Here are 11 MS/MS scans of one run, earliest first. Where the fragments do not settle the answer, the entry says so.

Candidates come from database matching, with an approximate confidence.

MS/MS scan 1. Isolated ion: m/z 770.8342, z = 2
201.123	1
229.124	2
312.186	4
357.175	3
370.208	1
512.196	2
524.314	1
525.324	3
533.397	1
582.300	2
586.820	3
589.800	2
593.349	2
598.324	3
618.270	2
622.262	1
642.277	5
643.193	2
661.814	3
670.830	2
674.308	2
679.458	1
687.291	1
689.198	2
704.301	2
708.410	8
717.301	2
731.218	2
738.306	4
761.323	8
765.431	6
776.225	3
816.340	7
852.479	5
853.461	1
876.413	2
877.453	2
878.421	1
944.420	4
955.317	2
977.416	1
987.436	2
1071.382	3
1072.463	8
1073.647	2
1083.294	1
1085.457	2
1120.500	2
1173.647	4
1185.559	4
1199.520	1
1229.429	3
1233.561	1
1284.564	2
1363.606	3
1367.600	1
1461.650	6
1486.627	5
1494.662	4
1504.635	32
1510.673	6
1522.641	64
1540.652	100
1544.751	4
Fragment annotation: y6 (708.410); y7 (765.431); y10 (1120.500); y11++ (642.277); b5 (689.198); b6 (776.225); y5-H2O (593.349); precursor (1540.652)
Match: QEYDESGPSIVHR and an aluminium ion in place of three protons (+23.958 Da), position not fixed by the fragments (uncertain)

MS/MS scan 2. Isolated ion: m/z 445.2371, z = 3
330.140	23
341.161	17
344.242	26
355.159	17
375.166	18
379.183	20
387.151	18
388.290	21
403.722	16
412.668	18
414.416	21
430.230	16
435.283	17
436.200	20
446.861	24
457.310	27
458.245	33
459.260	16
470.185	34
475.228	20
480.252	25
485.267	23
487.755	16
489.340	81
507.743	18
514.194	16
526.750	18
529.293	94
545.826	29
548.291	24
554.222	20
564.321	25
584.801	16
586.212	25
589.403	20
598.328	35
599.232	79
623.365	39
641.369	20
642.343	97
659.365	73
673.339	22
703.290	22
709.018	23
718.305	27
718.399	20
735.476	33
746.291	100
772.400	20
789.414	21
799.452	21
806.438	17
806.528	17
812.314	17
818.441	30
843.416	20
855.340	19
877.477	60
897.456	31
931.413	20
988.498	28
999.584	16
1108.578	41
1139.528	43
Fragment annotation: y3 (388.290); y4 (489.340); y6 (735.476); b5 (470.185); b6 (599.232); b7 (746.291); b4-H2O (355.159); a7 (718.305)
Match: TAAEN[Ammonia-loss]EFVTLKK (outside chance)

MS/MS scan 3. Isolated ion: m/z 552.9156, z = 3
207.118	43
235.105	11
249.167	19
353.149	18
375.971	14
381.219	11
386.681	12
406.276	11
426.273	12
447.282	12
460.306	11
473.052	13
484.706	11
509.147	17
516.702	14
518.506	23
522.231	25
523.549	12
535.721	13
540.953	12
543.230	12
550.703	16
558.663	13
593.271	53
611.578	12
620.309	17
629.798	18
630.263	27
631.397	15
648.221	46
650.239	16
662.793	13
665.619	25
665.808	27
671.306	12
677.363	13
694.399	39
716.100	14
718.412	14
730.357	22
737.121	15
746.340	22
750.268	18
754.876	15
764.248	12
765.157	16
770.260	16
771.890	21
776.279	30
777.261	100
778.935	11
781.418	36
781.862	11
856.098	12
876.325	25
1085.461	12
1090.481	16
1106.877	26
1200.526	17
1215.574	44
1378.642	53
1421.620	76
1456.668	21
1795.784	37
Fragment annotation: y4 (460.306); y7 (781.418); b2 (235.105); b5 (648.221); b6 (777.261); b7 (876.325)
Match: SFYPEEVSSM[Oxidation]VLTK plus an aluminium ion in place of three protons (+23.958 Da), site not determined (uncertain)

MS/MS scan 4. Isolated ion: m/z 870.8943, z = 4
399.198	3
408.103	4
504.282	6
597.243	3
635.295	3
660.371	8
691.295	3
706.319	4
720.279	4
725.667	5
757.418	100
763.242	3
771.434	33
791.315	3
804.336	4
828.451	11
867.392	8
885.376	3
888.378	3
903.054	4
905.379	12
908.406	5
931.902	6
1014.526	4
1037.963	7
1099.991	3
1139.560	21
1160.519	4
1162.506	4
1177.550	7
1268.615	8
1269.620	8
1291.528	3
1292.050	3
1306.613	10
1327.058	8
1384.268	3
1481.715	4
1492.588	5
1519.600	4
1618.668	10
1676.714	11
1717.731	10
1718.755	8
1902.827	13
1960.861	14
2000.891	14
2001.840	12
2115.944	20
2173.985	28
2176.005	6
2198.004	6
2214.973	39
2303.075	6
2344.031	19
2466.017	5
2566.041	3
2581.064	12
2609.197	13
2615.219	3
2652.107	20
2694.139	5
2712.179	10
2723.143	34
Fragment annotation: y4 (504.282); y6 (660.371); y7 (757.418); y8 (828.451); y10 (1014.526); b22++ (1291.528); b23++ (1327.058); GQVN internal (399.198)
Match: NHEEEMKEFSNQLAGQVNVEMDAAPGVDLTR with a sodium ion in place of a proton (+21.982 Da); the site is not settled (uncertain)

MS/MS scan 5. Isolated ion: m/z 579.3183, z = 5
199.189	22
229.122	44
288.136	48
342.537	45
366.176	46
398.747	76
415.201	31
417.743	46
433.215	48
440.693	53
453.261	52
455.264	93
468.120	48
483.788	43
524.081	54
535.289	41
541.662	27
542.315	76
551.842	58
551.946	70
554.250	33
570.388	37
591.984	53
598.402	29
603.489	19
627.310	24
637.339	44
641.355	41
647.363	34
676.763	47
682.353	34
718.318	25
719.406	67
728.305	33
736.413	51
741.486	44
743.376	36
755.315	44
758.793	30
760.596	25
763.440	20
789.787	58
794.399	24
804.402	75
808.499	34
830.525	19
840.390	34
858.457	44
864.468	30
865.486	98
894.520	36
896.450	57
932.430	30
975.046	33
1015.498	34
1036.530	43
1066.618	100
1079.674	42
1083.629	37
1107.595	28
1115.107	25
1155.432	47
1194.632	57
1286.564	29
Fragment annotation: -
Match: no peptide assigned

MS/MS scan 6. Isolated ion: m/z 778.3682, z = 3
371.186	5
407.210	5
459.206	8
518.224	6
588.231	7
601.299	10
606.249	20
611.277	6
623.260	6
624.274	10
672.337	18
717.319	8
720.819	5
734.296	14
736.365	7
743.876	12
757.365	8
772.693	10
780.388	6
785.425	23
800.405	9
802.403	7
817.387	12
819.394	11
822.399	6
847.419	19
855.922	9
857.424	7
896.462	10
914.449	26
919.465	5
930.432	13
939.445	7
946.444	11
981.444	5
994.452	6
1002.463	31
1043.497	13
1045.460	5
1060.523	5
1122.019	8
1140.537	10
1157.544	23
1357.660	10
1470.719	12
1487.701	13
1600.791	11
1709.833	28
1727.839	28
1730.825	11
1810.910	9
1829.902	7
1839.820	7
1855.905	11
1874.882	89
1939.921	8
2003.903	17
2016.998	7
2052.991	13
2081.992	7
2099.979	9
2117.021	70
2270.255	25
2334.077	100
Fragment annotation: y4 (601.299); y5 (672.337); y6 (785.425); y7 (914.449); y8 (1043.497); y9 (1157.544); y11 (1357.660); y13++ (800.405); y14 (1727.839); y15 (1874.882); y16 (2003.903); y16++ (1002.463); y17 (2117.021); b4 (459.206); b5 (606.249); b6 (734.296); y7-H2O (896.462); y9-NH3 (1140.537); y14-H2O (1709.833); y14-NH3++ (855.922); y16-CH4SO (1939.921); y17-NH3 (2099.979); b5-H2O (588.231); b9-H2O (1045.460); precursor-NH3+++ (772.693); LEM[Oxidation]Q internal (518.224)
Match: TDLEM[Oxidation]QIESLNEELAYM[Dioxidation]KK (probable)
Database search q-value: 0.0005

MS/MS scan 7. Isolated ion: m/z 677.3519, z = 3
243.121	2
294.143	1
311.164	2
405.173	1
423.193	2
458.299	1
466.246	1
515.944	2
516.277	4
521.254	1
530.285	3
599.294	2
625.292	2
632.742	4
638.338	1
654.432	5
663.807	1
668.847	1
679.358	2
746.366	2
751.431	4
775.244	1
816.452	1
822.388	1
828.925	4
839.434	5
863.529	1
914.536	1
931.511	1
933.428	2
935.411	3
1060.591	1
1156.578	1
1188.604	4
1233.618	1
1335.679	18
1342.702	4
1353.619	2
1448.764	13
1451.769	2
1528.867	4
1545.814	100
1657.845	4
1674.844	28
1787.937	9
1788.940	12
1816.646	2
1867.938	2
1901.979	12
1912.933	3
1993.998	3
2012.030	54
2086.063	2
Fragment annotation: y7 (931.511); y8++ (530.285); y9 (1188.604); y10 (1335.679); y11 (1448.764); y12 (1545.814); y13 (1674.844); y14 (1787.937); y15 (1901.979); y5-NH3 (638.338); y6-NH3 (751.431); y13-NH3 (1657.845); y13-H2O++ (828.925); FEQ internal (405.173); y14 isotope (1788.940)
Match: QNLEPLFEQYINN[Ammonia-loss]LRR (outside chance); else QNLEPLFEQYIN[Ammonia-loss]NLRR (outside chance)

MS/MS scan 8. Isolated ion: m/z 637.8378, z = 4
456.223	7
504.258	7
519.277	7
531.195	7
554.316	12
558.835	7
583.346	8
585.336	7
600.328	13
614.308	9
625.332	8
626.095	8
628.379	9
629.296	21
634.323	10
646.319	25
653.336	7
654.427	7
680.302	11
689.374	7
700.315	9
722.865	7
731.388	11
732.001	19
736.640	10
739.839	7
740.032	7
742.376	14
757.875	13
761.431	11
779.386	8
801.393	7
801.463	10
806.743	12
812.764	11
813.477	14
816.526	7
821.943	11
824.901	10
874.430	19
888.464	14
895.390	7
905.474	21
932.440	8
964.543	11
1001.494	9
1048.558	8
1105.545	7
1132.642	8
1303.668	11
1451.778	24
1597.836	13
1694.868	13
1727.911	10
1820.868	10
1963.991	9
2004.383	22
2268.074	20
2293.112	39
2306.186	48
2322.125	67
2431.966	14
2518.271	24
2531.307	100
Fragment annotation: -
Match: not identified

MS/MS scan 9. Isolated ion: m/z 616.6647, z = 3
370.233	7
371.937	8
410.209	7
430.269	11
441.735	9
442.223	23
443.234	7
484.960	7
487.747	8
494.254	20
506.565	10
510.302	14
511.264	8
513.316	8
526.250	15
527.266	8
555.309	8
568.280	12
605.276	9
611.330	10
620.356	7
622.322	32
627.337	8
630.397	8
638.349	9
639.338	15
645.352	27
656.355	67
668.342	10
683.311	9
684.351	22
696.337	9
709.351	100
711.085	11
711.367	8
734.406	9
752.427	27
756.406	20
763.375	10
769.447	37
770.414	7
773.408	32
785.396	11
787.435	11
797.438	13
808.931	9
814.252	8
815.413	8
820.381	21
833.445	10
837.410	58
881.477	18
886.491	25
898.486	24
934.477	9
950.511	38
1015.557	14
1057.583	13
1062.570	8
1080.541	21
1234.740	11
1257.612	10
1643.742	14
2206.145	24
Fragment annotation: y5 (622.322); y6 (709.351); y7 (837.410); y11++ (668.342); b6 (656.355); b7 (769.447); b8 (898.486); y6-CH4SO (645.352); y7-CH4SO (773.408); y7-NH3 (820.381); y7-H2O++ (410.209); y8-CH4SO (886.491); b6-H2O (638.349); b6-NH3 (639.338); b7-NH3 (752.427); LE[Methyl]I internal (370.233)
Match: TLQGLE[Methyl]IELQSQLSM[Oxidation]K (outside chance); else TIQGLE[Methyl]IELQSQLSM[Oxidation]K (outside chance)

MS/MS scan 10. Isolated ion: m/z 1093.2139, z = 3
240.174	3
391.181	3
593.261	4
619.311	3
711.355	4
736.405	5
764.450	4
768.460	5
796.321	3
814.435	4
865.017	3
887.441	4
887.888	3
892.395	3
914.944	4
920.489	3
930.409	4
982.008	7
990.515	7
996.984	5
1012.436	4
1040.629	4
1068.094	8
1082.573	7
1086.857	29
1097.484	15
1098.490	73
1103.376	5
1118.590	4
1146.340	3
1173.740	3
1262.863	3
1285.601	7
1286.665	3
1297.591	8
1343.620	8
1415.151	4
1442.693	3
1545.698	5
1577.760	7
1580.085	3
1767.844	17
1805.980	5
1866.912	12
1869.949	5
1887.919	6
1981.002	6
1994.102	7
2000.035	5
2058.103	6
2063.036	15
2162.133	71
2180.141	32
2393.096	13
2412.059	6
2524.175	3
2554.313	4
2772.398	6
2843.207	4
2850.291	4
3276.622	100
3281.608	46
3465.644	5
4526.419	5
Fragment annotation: -
Match: unidentified

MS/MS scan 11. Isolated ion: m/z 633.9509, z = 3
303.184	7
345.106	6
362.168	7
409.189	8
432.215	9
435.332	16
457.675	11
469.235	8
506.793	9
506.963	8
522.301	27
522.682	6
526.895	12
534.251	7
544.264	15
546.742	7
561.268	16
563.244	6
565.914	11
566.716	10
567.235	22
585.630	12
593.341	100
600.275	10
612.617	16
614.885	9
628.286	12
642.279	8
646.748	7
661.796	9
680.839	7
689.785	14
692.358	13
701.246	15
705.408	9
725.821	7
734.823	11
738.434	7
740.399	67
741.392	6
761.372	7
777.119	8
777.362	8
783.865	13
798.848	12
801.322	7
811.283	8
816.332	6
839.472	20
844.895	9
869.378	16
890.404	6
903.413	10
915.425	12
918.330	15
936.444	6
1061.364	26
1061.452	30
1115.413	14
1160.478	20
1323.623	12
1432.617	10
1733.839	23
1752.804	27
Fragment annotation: y4 (522.301); y5 (593.341); y6 (740.399); y7 (839.472); y9++ (563.244); y13++ (798.848); y15 (1752.804); b5 (561.268); b9 (1061.364); y11-NH3++ (661.796); y12-NH3++ (725.821); precursor-CH4SO+++ (612.617); precursor-NH3+++ (628.286)
Match: FGVEQDVDM[Oxidation]VFASFIR with an aluminium ion in place of three protons (+23.958 Da) (unlocalised) (probable)

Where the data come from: The sample under study is from Homo sapiens. The sample: material: esophageal biopsy. The proteins were cleaved with trypsin. The mass spectrometer was timsTOF Pro 2.